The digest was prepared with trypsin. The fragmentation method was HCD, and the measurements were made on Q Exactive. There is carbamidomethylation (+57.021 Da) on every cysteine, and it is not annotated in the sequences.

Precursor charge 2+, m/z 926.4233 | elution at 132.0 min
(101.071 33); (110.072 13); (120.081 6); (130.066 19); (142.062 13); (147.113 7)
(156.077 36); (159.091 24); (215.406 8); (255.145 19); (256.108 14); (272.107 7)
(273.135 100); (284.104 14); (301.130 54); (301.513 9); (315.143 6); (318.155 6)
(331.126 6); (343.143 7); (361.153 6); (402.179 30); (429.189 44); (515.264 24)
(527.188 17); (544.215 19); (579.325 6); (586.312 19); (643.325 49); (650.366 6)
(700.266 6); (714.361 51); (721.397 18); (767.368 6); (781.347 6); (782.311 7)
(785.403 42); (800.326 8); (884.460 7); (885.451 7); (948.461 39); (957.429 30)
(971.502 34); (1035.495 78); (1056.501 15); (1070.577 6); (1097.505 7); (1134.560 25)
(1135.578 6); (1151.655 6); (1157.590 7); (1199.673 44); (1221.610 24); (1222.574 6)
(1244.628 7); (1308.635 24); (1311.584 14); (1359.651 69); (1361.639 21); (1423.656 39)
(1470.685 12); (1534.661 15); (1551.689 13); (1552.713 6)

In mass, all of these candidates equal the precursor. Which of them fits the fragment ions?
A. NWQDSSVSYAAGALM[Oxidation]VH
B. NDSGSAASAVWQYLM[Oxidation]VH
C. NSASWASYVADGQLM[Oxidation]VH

A fits best. How many b and y ions match? 16 for A, 4 for B and 5 for C.

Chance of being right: 99%
Marked peaks: immonium Q at 101.071, immonium H at 110.072, y1 at 156.077, immonium W at 159.091, y2 at 255.145, a2 at 273.135, b2-NH3 at 284.104, b2 at 301.130, internal-WQ at 315.143, internal-QDS at 331.126, y3 at 402.179, b3 at 429.189, y4 at 515.264, b4-NH3 at 527.188, b4 at 544.215, y6-CH4SO at 579.325, y6 at 643.325, y7-CH4SO at 650.366, b6-H2O at 700.266, y7 at 714.361, y8-CH4SO at 721.397, y8 at 785.403, b7-NH3 at 800.326, y9-CH4SO at 884.460, y9 at 948.461, y10-CH4SO at 971.502, y10 at 1035.495, y11 at 1134.560, y12-CH4SO at 1157.590, y12 at 1221.610, y13-CH4SO at 1244.628, y13 at 1308.635, y14-CH4SO at 1359.651, y14 at 1423.656